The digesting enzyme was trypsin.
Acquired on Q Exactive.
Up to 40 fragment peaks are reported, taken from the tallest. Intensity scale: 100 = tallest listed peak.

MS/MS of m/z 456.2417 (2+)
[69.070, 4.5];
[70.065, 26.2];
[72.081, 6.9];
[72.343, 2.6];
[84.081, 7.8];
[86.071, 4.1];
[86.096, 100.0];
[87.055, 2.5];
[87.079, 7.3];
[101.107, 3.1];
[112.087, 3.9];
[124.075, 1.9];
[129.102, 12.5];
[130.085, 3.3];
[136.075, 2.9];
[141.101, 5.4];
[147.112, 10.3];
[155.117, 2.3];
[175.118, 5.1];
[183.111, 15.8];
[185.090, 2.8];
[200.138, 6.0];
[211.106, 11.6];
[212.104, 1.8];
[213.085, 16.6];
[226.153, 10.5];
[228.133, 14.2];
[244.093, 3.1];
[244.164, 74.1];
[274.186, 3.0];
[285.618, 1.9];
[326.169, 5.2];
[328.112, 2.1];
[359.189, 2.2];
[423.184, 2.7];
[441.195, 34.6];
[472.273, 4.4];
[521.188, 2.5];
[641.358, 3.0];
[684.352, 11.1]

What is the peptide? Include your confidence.
INPDIDPK
Conf.: 99%

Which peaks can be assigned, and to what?
ion	m/z
y1	147.112
y2	244.164
y3	359.189
y4	472.273
y6	684.352
b2	228.133
y1-H2O	129.102
y1-NH3	130.085
y2-H2O	226.153
b2-NH3	211.106
b4-NH3	423.184
a2	200.138
internal-PD-CO	185.090
internal-PD	213.085
internal-PDI	326.169
internal-PDID	441.195
imm. P	70.065
imm. K-NH3	84.081
imm. L/I	86.096
imm. N	87.055
imm. K	101.107

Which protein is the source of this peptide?
Diaminopimelate decarboxylase (lysA, A0A0K2G781), residues 150 to 157.